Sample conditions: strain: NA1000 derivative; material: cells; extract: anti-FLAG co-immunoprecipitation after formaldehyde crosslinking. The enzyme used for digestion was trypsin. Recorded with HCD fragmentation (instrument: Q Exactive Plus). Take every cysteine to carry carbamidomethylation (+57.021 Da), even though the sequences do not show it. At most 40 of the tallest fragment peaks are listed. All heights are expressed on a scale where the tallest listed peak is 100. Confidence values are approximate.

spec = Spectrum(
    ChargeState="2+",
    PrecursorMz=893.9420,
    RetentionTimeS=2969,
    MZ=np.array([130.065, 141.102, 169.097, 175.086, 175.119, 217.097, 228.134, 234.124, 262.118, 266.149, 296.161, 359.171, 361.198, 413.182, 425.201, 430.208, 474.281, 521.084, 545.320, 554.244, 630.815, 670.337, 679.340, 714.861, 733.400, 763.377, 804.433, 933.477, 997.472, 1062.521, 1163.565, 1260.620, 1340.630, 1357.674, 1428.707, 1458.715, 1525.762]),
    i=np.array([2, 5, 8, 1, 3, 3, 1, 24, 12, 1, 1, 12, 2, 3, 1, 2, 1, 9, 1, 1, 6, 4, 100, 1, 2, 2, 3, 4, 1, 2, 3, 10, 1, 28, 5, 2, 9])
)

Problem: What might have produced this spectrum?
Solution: NFPAPPTEEASTAIWR
Match confidence: very high, 99%

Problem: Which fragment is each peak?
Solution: 141.102 = internal PA-CO; 169.097 = internal PA; 175.119 = y1; 234.124 = a2; 262.118 = b2; 266.149 = internal PAP; 296.161 = internal PPT; 359.171 = b3; 361.198 = y2; 413.182 = b4-NH3; 425.201 = internal PPTE; 430.208 = b4; 474.281 = y3; 545.320 = y4; 554.244 = internal PPTEE; 630.815 = y11^2; 670.337 = y12-H2O^2; 679.340 = y12^2; 714.861 = y13^2; 733.400 = y6; 804.433 = y7; 933.477 = y8; 1062.521 = y9; 1163.565 = y10; 1260.620 = y11; 1357.674 = y12; 1428.707 = y13; 1525.762 = y14

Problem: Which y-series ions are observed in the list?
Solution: y1, y2, y3, y4, y6, y7, y8, y9, y10, y11, y12, y13 and y14.

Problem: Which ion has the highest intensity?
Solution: The peak at m/z 679.340 comes from y12^2, that is, the last 12 residues (PPTEEASTAIWR), charge 2+.